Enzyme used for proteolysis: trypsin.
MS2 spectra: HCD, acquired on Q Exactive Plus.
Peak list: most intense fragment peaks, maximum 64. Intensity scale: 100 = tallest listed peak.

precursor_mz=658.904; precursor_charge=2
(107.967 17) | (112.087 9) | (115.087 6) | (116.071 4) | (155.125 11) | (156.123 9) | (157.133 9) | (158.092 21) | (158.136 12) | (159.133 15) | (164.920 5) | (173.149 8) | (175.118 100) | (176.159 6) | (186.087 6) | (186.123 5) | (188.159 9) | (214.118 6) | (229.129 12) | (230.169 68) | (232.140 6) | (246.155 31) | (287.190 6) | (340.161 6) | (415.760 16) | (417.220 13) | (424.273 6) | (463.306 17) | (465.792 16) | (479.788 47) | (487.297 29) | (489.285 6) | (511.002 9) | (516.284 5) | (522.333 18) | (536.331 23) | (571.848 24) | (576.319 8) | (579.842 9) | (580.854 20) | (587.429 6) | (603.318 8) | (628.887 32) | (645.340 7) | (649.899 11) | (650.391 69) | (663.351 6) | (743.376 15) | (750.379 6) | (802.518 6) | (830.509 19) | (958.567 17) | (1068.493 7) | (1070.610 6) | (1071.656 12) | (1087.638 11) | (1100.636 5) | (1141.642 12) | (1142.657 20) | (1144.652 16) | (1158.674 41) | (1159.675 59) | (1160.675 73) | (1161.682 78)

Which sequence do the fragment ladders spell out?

With m/z 658.904 and charge 2+, the precursor has a neutral mass of 1315.793 Da.

y series, read from the C-terminus, beginning at water plus a proton (19.018):
y1 175.118: +156.100 = R
y2 246.155: +71.037 = A
y4 487.297: +241.142 = a gap (could be L/I + Q, in either order)
Going from the last y ion to the whole peptide (MH+): 829.50 = an unresolved gap

From a start of one proton (1.007), the b ions read from the N-terminal end:
b1 287.190: +286.183 = G with the terminal +229.16
b ion 830.509: +543.319 = a gap (could be K(+229.16) + W, in either order)
b ion 958.567: +128.058 = Q
b ion 1071.656: +113.089 = L/I
Final b -> MH+ less water: 227.13 = a gap (could be A + R, or L/I + N, or Q + V, in either order)

The steps fix (tmt)-G[gap 543.319]QLAR, where a mass stands for residues that they leave open. I and L are not distinguished.

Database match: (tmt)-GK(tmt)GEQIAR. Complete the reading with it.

- K(tmt)GE: calculated 543.322, observed 543.319
Peptide mass: 1315.798 Da (calculated).

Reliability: 85%
Alternative assignments: (tmt)-K(tmt)QDAGLAR, probability 5%
Fragment matches under the best match: [(175.12, "y1"), (650.39, "precursor-17^2"), (230.17, "intact tag"), (479.79, "b5^2"), (246.16, "y2"), (487.30, "y4"), (571.85, "b7^2"), (536.33, "b6^2"), (158.09, "y1-17"), (830.51, "b4"), (958.57, "b5"), (415.76, "b4^2"), (229.13, "y2-17"), (1071.66, "b6"), (649.90, "precursor-18^2"), (112.09, "immonium R-17"), (802.52, "a4"), (287.19, "b1")]